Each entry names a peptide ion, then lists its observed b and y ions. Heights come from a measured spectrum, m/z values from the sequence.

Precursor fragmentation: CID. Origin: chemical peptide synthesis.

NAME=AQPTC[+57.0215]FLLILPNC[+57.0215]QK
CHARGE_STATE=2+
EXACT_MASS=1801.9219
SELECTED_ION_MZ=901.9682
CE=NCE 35
Ion m/z    rel. int.  assignment
275.171    2          y2
297.156    1          b3
398.203    2          b4
435.202    16         y3
493.279    1          y8++
549.245    15         y4
558.234    9          b5
623.355    6          y10++
646.298    763        y5
703.370    3          y11++
705.302    28         b6
753.894    6          y12++
759.382    707        y6
802.420    1000       y13++
818.387    79         b7
866.450    7          y14++
872.466    193        y7
931.471    120        b8
985.550    140        y8
1044.555   435        b9
1098.634   55         y9
1157.639   371        b10
1245.702   39         y10
1254.692   4          b11
1368.734   5          b12
1405.733   16         y11
1506.781   4          y12
1528.765   6          b13
1603.833   76         y13
1656.824   10         b14
//

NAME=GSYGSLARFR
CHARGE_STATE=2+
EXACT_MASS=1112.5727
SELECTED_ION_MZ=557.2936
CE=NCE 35
Ion m/z    rel. int.  assignment
175.119    585        y1
308.124    205        b3
322.187    660        y2
331.708    239        y5++
365.146    161        b4
375.224    342        y6++
403.735    645        y7++
452.178    103        b5
470.238    49         b9++
478.288    197        y3
485.267    1000       y8++
528.783    397        y9++
549.326    427        y4
565.262    21         b6
636.299    31         b7
662.410    184        y5
749.442    182        y6
792.400    740        b8
806.463    278        y7
939.468    804        b9
969.526    41         y8
//

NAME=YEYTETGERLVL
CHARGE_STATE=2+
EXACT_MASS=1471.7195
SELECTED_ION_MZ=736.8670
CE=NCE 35
Ion m/z    rel. int.  assignment
231.170    35         y2
293.113    97         b2
344.254    11         y3
394.237    9          y7++
456.177    53         b3
458.759    3          y8++
500.355    58         y4
509.282    1          y9++
557.224    41         b4
565.243    220        b9++
590.814    54         y10++
621.786    667        b10++
629.398    29         y5
655.335    2          y11++
671.320    1000       b11++
686.267    157        b5
686.420    157        y6
787.314    196        b6
787.467    196        y7
844.336    12         b7
916.510    65         y8
973.379    20         b8
1017.557   81         y9
1129.480   79         b9
1180.621   95         y10
1242.564   214        b10
1309.663   2          y11
1341.632   16         b11
//